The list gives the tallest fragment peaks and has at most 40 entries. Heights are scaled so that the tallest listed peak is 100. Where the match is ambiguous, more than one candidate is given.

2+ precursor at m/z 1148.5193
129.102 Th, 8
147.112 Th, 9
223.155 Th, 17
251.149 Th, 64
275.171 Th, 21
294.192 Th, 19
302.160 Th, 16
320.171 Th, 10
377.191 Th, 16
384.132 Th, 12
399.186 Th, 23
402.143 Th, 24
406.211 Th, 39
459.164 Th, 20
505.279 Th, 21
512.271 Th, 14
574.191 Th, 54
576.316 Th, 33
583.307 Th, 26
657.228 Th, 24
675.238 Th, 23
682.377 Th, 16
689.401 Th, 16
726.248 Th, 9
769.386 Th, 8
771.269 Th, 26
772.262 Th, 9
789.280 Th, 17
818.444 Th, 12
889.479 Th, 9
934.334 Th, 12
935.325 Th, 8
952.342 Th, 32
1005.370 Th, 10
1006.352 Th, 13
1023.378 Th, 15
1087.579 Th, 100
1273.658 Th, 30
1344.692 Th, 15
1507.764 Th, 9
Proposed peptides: {"HLC(+47.98)GDTNYAWPTAEIAVMGAK": 0.90}
Molecular formula: C99H150N26O33S2
Calculated monoisotopic mass: 2295.0300 Da
Mass error: -2.6 ppm
Backbone bonds with an ion: 17 of 20
Protein: Propionyl-CoA carboxylase beta chain, mitochondrial (PCCB, P05166)
Protein positions: 446-466
Species: Homo sapiens
Order taken from the database: H1-L2, P11-T12, G19-A20
Fragment annotation:
| m/z | ion |
|---|---|
| 129.102 | y1-18 |
| 147.112 | y1 |
| 223.155 | a2 |
| 251.149 | b2 |
| 275.171 | y3 |
| 384.132 | b3-18 |
| 399.186 | PTAE internal |
| 402.143 | b3 |
| 406.211 | y4 |
| 459.164 | b4 |
| 505.279 | y5 |
| 512.271 | PTAEI internal |
| 574.191 | b5 |
| 576.316 | y6 |
| 583.307 | PTAEIA internal |
| 657.228 | b6-18 |
| 675.238 | b6 |
| 689.401 | y7 |
| 771.269 | b7-18 |
| 789.280 | b7 |
| 818.444 | y8 |
| 889.479 | y9 |
| 934.334 | b8-18 |
| 935.325 | b8-17 |
| 952.342 | b8 |
| 1005.370 | b9-18 |
| 1006.352 | b9-17 |
| 1023.378 | b9 |
| 1087.579 | y11 |
| 1273.658 | y12 |
| 1344.692 | y13 |
| 1507.764 | y14 |

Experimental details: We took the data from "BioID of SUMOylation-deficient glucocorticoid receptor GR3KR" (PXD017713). The sample was prepared from Homo sapiens. Sample conditions: strain: Flp-In 293 T-REx; material: cells; genotype: BirA*-GR3KR SUMOylation-deficient glucocorticoid receptor (K277,293,703R), tetracycline-inducible; treatment: dexamethasone; time: 6 h; extract: Strep-Tactin biotin pull-down. Enzyme used for proteolysis: trypsin. The instrument in this experiment was LTQ Orbitrap Elite; ions were fragmented by HCD.